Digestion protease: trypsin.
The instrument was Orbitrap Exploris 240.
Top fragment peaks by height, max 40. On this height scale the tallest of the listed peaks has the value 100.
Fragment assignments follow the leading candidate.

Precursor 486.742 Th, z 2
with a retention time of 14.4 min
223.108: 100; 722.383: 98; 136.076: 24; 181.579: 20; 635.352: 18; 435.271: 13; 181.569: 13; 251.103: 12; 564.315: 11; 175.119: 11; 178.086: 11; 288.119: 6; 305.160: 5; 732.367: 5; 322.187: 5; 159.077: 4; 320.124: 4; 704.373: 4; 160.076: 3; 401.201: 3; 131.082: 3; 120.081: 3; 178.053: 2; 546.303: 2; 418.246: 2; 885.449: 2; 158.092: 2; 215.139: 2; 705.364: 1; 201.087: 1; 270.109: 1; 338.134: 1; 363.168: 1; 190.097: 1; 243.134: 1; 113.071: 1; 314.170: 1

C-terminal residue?
R, arginine.

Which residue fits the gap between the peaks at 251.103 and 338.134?
Observed difference: 87.031. Matching residue: serine (S). Residue mass: 87.032.

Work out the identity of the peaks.
imm. F 120.081 | internal SA-CO 131.082 | imm. Y 136.076 | y1-NH3 158.092 | internal SA 159.077 | y1 175.119 | internal AE 201.087 | internal EL-CO 215.139 | a2 223.108 | internal EL 243.134 | b2 251.103 | internal SAE-H2O 270.109 | internal SAE 288.119 | y2-NH3 305.160 | internal AEL 314.170 | b3-H2O 320.124 | y2 322.187 | b3 338.134 | internal SAEL 401.201 | y3-NH3 418.246 | y3 435.271 | y4-H2O 546.303 | y4 564.315 | y5 635.352 | y6-H2O 704.373 | y6-NH3 705.364 | y6 722.383 | y7 885.449

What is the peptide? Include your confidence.
  SYSAELFR, very high